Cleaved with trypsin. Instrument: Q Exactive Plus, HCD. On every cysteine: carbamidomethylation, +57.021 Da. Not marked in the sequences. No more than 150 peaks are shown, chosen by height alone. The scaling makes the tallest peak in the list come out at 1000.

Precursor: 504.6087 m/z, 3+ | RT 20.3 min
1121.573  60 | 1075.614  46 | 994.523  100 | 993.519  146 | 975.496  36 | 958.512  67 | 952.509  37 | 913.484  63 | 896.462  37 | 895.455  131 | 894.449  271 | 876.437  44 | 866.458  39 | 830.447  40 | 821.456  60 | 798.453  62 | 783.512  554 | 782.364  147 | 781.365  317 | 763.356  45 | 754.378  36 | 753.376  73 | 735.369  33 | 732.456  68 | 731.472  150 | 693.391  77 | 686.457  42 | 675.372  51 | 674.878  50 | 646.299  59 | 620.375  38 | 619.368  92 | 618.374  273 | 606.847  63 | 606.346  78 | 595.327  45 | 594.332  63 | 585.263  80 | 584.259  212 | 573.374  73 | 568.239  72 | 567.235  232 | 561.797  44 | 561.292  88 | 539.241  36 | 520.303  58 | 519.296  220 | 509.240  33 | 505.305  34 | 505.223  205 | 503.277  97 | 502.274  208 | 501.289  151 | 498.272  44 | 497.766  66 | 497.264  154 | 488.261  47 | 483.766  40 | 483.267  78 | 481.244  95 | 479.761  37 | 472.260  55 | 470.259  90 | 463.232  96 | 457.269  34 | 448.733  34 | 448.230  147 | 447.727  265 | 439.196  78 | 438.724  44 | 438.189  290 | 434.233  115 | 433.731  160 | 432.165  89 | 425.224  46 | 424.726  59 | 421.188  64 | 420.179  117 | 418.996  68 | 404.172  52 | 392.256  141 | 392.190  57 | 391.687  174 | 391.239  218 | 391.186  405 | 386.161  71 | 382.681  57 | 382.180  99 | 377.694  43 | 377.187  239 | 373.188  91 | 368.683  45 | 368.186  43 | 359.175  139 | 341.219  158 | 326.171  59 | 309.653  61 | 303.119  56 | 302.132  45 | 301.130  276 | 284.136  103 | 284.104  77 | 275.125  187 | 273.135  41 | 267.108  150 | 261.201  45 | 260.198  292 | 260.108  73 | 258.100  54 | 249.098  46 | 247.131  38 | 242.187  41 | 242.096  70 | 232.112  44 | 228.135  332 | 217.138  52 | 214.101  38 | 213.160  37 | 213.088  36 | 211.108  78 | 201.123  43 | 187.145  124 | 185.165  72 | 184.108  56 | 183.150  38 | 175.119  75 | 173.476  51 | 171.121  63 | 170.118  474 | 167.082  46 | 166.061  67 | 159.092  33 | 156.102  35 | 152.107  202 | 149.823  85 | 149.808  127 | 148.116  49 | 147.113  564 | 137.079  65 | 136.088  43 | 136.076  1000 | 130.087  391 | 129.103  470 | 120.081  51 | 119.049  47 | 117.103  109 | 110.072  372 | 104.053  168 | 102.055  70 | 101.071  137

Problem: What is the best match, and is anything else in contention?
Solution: YHHEK[hydroxyisobutyryl]LVQMLK (fairly high, 90%)

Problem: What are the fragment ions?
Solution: 136.076 (imm. Y), 147.113 (y1), 129.103 (y1-H2O), 391.186 (b5(2+)), 130.087 (y1-NH3), 110.072 (imm. H), 228.135 (int(VQ)), 781.365 (b5), 260.198 (y2), 438.189 (b3), 301.130 (b2), 894.449 (b6), 447.727 (b6(2+)), 567.235 (b4), 519.296 (y4), 391.239 (y3), 502.274 (y4-NH3), 275.125 (int(HH)), 391.687 (b5(2+) iso1), 104.053 (imm. M), 341.219 (int(LVQ)), 497.264 (b7(2+)), 501.289 (y4-H2O), 267.108 (int(HE)), 448.230 (b6(2+) iso1), 782.364 (b5 iso1), 993.519 (b7), 359.175 (int(VQM)), 101.071 (imm. Q), 895.455 (b6 iso1), 420.179 (b3-H2O), 994.523 (b7 iso1), 382.180 (b5-H2O(2+)), 503.277 (y4-NH3 iso1), 463.232 (int(HEK[hydroxyisobutyryl]-H2O)), 481.244 (int(HEK[hydroxyisobutyryl])), 373.188 (int(QML)), 561.292 (b8(2+)), 606.346 (y9(2+)), 260.108 (int(QM)), 568.239 (b4 iso1), 185.165 (int(LV-CO)), 386.161 (int(HHE-H2O)), 102.055 (imm. E), 497.766 (b7(2+) iso1), 137.079 (imm. Y iso1), 606.847 (y9(2+) iso1), 1121.573 (b8), 520.303 (y4 iso1), 392.190 (b5(2+) iso2), 382.681 (b5-H2O(2+) iso1), 472.260 (int(LVQM)), 404.172 (int(HHE)), 674.878 (y10(2+)), 148.116 (y1 iso1), 488.261 (b7-H2O(2+)), 249.098 (int(HE-H2O)), 763.356 (b5-H2O), 261.201 (y2 iso1), 302.132 (b2 iso1), 232.112 (int(QM-CO)), 498.272 (b7(2+) iso2), 876.437 (b6-H2O), 561.797 (b8(2+) iso1), 438.724 (b6-H2O(2+)), 242.187 (y2-H2O), 273.135 (a2), 866.458 (a6), 247.131 (int(HH-CO)), 896.462 (b6 iso2), 213.160 (int(LV)), 539.241 (a4), 975.496 (b7-H2O), 457.269 (int(EK[hydroxyisobutyryl]L)), 448.733 (b6(2+) iso2)